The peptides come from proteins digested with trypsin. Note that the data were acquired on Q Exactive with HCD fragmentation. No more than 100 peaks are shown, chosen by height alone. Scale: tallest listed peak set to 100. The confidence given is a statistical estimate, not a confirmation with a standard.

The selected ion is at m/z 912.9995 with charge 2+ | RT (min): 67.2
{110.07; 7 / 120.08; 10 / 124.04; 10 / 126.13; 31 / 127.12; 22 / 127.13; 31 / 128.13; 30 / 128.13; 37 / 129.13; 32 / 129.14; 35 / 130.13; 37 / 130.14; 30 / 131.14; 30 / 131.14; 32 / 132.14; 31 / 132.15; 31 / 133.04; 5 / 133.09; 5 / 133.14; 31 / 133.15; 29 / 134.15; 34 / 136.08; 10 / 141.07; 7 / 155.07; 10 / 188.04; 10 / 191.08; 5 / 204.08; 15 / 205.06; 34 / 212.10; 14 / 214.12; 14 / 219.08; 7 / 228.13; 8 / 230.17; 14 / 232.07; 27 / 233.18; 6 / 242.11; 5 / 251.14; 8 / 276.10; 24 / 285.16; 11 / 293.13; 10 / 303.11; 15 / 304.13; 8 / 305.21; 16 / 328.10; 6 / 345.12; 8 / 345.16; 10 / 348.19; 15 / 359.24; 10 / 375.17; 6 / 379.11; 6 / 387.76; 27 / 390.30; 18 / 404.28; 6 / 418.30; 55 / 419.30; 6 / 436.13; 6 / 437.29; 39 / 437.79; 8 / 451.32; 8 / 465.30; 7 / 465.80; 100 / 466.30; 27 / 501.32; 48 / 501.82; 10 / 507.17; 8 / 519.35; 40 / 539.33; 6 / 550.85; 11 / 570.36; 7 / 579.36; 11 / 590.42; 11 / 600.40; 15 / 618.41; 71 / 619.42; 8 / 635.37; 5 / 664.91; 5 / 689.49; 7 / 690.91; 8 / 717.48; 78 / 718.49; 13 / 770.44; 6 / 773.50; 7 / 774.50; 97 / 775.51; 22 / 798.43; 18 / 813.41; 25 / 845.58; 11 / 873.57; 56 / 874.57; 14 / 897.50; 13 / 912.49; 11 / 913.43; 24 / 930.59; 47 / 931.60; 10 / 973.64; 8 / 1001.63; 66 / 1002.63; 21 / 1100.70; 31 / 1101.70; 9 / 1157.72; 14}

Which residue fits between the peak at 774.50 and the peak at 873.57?
Measured gap 99.07 versus residue mass 99.07: a match to valine (V).

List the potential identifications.
(tmtpro)-ITVVGVGAVGM(ox)AC(cam)AIS (99%)

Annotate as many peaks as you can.
126.13 [reporter], 127.12 [reporter], 127.13 [reporter], 128.13 [reporter], 128.13 [reporter], 129.13 [reporter], 129.14 [reporter], 130.13 [reporter], 130.14 [reporter], 131.14 [reporter], 131.14 [reporter], 132.14 [reporter], 132.15 [reporter], 133.04 [immonium C(cam)], 133.14 [reporter], 133.15 [reporter], 134.15 [reporter], 191.08 [int(M(ox)A-CO)], 204.08 [int(AC(cam)-CO)], 205.06 [int(GM(ox))], 214.12 [int(GVG)], 219.08 [int(M(ox)A)], 228.13 [int(VGA)], 232.07 [int(AC(cam))], 276.10 [int(GM(ox)A)], 285.16 [int(GVGA)], 303.11 [int(AC(cam)A)], 304.13 [int(VGM(ox))], 305.21 [whole tag], 345.16 [int(C(cam)AI)], 375.17 [int(AVGM(ox))], 379.11 [int(M(ox)AC(cam))], 390.30 [a1], 418.30 [b1], 419.30 [b1+i], 436.13 [int(GM(ox)AC(cam))], 519.35 [b2], 590.42 [a3], 600.40 [b3-H2O], 618.41 [b3], 619.42 [b3+i], 689.49 [a4], 717.48 [b4], 718.49 [b4+i], 774.50 [b5], 775.51 [b5+i], 845.58 [a6], 873.57 [b6], 874.57 [b6+i], 930.59 [b7], 931.60 [b7+i], 973.64 [a8], 1001.63 [b8], 1002.63 [b8+i], 1100.70 [b9], 1101.70 [b9+i], 1157.72 [b10]

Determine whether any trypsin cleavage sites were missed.
No.

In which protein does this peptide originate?
L-lactate dehydrogenase A chain (LDHA, P00338), residues 23 to 38.